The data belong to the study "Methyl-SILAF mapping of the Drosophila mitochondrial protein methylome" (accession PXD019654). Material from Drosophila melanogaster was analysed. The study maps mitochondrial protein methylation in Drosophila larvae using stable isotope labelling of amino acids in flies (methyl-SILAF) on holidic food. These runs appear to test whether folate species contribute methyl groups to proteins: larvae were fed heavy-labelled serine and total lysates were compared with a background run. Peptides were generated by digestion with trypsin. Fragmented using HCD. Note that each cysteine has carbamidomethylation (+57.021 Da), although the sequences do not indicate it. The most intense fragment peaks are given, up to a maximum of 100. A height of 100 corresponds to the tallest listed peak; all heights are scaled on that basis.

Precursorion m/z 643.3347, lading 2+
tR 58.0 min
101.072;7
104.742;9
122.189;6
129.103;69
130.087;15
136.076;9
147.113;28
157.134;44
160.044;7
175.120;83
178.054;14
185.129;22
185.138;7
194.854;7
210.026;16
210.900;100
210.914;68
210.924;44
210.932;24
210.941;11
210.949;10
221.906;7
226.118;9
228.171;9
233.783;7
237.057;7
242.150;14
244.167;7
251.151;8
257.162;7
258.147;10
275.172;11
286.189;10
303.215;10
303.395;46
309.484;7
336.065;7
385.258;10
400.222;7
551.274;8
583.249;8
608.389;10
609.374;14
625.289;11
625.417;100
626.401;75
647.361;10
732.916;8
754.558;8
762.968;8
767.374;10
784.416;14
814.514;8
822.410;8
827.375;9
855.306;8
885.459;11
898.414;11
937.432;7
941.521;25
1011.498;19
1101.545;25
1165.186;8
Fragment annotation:
129.103 → y1-H2O
157.134 → a2
147.113 → y1
1101.545 → y9
185.129 → b2
1011.498 → b9
130.087 → y1-NH3
784.416 → y6
885.459 → y7
898.414 → b8
275.172 → y2
258.147 → y2-NH3
767.374 → b7
647.361 → y5
551.274 → y9(2+)
257.162 → y2-H2O
101.072 → immonium Q
244.167 → a3
Candidate peptides:
- ALSETHQMLQK	secure
Modifications: none
Chemical formula: C54H92N16O18S
Calculated mass: 1284.6496 Da
Cleavages seen: 8 of 10
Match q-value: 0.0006
Protein match: Short-chain specific acyl-CoA dehydrogenase, mitochondrial (Arc42, Q9VDT1)
Neutral mass: 1284.655 Da
Peptide ends: one end was not made by the enzyme